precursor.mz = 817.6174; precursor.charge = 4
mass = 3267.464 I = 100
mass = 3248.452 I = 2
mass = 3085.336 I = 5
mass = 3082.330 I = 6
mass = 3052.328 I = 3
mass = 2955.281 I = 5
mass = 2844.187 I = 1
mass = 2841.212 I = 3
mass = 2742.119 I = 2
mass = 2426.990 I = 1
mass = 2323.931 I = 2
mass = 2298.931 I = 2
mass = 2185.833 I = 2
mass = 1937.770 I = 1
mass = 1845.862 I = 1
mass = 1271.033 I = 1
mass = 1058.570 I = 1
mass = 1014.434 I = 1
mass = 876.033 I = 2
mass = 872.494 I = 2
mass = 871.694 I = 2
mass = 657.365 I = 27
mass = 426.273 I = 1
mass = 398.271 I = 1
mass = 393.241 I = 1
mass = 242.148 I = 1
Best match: ALGALVDSC[Carbamidomethyl]APGLC[Carbamidomethyl]PDWDSWDASKPVTNAR, carrying a calcium ion in place of two protons (+37.947 Da) at an undetermined site
Estimated probability: 0.40
Precursor neutral mass: 3266.440 Da
Fragment ions: y6 657.365 | y7(2+) 393.241 | y8 872.494 | y10 1058.570 | y22(2+) 1271.033 | y26 2955.281 | b3 242.148 | b5 426.273 | precursor 3267.464

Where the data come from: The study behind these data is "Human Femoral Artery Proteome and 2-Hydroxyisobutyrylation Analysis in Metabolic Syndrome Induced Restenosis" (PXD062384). Origin (species): Homo sapiens. Digestion was done with trypsin. MS used: timsTOF Pro. Fragment m/z values are singly charged equivalents where a charge could be assigned, and as recorded otherwise.